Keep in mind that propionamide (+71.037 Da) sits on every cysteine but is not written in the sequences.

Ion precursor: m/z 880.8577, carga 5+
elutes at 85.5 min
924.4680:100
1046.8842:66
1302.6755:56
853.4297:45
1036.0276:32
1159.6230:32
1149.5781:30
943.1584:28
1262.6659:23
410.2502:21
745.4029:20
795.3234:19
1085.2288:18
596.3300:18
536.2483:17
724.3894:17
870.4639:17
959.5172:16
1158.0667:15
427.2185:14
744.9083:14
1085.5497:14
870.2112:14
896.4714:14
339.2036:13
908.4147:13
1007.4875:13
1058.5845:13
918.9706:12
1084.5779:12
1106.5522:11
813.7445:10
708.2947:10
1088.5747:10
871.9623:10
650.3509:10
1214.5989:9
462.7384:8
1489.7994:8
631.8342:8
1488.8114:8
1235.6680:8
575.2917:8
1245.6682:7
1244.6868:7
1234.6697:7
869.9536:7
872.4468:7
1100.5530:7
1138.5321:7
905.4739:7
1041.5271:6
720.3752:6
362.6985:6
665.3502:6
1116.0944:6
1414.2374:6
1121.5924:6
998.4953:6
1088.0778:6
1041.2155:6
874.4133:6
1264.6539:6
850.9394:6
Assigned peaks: 536.25: y5; 708.29: y7; 795.32: y8; 908.41: y9; 1007.49: y10; 1106.55: y11; 1302.68: y13; 720.38: y14^2; 905.47: y17^2; 1414.24: y26^2; 943.16: y26^3; 1046.88: y29^3; 1084.58: y30^3; 1159.62: y32^3; 410.25: b4; 596.33: b5; 724.39: b6; 362.70: b6^2; 853.43: b7; 427.22: b7^2; 924.47: b8; 462.74: b8^2; 1149.58: b10; 575.29: b10^2; 1262.67: b11; 631.83: b11^2; 896.47: y17-H2O^2; 1121.59: a10; 1234.67: a11; 339.20: int. PQL; 650.35: int. PQLPVD; 1235.67: a11 M+1
Plausible peptides: {"RGPVWQEAPQLPVDPHRDTILNAIEQHPVVVISGDTGCGK": 0.90}
PTMs: only the fixed ones
Calculated mass: 4399.2495 Da
Cleavages seen: 17 of 39
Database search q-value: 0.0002
Protein match: ATP-dependent RNA helicase DHX30 (DHX30, Q7L2E3)
Position in protein: 424-463
Measured neutral mass: 4399.252 Da

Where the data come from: This sample is of Homo sapiens origin. Protease used: trypsin. Fragmentation by HCD; spectra measured on Q Exactive HF.